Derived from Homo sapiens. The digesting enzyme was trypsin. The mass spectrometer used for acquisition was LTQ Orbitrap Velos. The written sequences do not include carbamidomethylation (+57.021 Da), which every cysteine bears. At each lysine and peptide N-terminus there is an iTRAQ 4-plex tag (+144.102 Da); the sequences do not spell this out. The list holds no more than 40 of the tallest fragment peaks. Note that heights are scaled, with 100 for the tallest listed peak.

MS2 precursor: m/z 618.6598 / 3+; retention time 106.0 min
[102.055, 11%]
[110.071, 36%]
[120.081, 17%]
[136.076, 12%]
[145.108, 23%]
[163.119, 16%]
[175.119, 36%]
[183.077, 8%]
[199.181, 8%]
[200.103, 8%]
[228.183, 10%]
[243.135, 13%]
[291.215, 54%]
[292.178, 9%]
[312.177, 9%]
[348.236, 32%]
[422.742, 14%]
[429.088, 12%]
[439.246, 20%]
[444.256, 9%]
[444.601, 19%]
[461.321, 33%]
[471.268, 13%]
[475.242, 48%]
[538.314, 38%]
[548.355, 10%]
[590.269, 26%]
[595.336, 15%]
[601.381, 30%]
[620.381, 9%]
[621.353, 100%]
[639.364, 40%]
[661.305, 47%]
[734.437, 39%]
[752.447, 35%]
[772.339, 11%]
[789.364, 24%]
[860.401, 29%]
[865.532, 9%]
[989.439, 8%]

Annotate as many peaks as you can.
175.119 [y1 +R], 312.177 [y2 +H], 475.242 [y3 +Y], 590.269 [y4 +D], 661.305 [y5 +A], 789.364 [y6 +Q], 860.401 [y7 +A], 989.439 [y8 +E], 292.178 [b1 +F], 439.246 [b2 +F], 538.314 [b3 +V], 639.364 [b4 +T], 752.447 [b5 +L], 865.532 [b6 +L], 772.339 [y6-NH3], 621.353 [b4-H2O], 734.437 [b5-H2O], 200.103 [int(AQ)], 243.135 [int(LE)], 102.055 [Imm-E], 110.071 [Imm-H], 120.081 [Imm-F], 136.076 [Imm-Y], 145.108 [whole tag]

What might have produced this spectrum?
FFVTLLEAQADYHR 0.99

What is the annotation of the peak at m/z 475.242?
It is y3 at m/z 475.242: the last 3 residues (YHR), charge 1+.

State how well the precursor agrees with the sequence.
Error in ppm: -1.0 (calculated m/z 618.6604).

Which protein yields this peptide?
Rho GTPase-activating protein 17 (ARHGAP17, Q68EM7), residues 211 to 224.

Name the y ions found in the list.
y1, y2, y3, y4, y5, y6, y7 and y8.